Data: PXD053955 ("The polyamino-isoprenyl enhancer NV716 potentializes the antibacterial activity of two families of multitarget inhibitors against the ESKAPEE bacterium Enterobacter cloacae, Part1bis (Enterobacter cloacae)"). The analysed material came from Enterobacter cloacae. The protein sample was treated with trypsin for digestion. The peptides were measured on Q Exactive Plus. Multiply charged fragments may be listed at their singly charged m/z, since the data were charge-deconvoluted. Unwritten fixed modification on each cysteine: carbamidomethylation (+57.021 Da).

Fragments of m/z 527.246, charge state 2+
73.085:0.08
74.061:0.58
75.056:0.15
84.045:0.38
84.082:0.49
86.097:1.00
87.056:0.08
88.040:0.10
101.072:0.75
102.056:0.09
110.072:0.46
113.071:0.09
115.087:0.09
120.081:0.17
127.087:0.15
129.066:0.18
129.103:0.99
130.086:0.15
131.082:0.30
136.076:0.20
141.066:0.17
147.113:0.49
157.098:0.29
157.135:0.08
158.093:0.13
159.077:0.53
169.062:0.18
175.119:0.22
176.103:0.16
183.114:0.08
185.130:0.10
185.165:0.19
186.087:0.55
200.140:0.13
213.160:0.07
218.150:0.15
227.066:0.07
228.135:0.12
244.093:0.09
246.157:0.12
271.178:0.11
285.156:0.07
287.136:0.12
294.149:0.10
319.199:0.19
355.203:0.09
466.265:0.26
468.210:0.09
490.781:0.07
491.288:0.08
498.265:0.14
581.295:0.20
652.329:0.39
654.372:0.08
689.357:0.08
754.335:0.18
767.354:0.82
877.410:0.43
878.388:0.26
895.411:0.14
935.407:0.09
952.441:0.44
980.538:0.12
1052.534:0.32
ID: TGQDADFTAK
Confidence: 0.95
Mods: none | Elemental formula: C44H68N12O18 | Theoretical neutral mass: 1052.4775 Da | Matched intensity: 58% | Cleavages seen: 9 of 9 | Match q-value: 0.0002 | Source protein: Sec-independent protein translocase protein TatA (tatA, A0A7H8UBJ3) | Protein positions: 53-62 | Protein's organism: Enterobacter cloacae | Observed mass: 1052.477 Da
Peak assignments:
- 129.103: y1-H2O
- 767.354: y7
- 101.072: Imm-Q
- 74.061: a1
- 159.077: b2
- 84.082: Imm-K-NH3
- 147.113: y1
- 952.441: y9
- 877.410: y8-H2O
- 652.329: y6
- 84.045: Imm-Q-NH3
- 131.082: a2
- 466.265: y4
- 878.388: y8-NH3
- 581.295: y5
- 319.199: y3
- 120.081: Imm-F
- 141.066: b2-H2O
- 130.086: y1-NH3
- 218.150: y2
- 895.411: y8
- 200.140: y2-H2O
- 287.136: b3
- 88.040: Imm-D
- 468.210: y9-NH3++
- 935.407: y9-NH3